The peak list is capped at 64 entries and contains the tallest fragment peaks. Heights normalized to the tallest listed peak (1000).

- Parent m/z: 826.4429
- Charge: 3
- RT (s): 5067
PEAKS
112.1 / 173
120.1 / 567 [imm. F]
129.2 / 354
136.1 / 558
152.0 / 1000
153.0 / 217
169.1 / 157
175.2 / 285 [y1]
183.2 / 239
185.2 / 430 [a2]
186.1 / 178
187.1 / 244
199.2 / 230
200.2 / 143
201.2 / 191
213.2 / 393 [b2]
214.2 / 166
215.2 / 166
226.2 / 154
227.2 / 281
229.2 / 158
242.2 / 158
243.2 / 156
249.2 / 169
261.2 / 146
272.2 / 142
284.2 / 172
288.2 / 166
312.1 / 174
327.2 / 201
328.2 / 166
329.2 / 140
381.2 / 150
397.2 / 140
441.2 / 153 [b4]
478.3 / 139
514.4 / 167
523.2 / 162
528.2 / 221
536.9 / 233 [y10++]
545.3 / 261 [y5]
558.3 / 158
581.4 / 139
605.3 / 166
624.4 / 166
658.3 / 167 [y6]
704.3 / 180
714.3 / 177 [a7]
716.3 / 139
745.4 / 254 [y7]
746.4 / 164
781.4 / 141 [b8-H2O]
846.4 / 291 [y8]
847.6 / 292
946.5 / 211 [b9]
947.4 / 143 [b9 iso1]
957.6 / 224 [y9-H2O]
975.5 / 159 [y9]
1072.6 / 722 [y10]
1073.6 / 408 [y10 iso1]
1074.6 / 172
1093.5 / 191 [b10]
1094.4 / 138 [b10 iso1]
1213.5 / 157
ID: LVLDPGM[Oxidation]GFFLGAAPETSLSVLAR (almost certain)
Modified residues: oxidation on M7
Monoisotopic mass: 2476.3036 Da
Precursor error: +1.3 ppm
Matched intensity: 38%
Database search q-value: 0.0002
Source protein: Dihydropteroate synthase (sul2, F2WK63)
Residues: 171-194
Residues whose order the peaks leave open: L1-V2, L3-D4, P5-F9, L11-A14, S20-A23

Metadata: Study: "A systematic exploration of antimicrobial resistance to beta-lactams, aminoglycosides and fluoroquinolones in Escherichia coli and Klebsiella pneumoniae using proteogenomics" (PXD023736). The sample was taken from Escherichia coli. The sample: material: cell pellet; medium: Mueller-Hinton II broth; time: overnight culture. Enzymatic digestion was performed using trypsin. Recorded with HCD fragmentation (instrument: Orbitrap Fusion Lumos). Fragment tolerance: 0.5 m/z.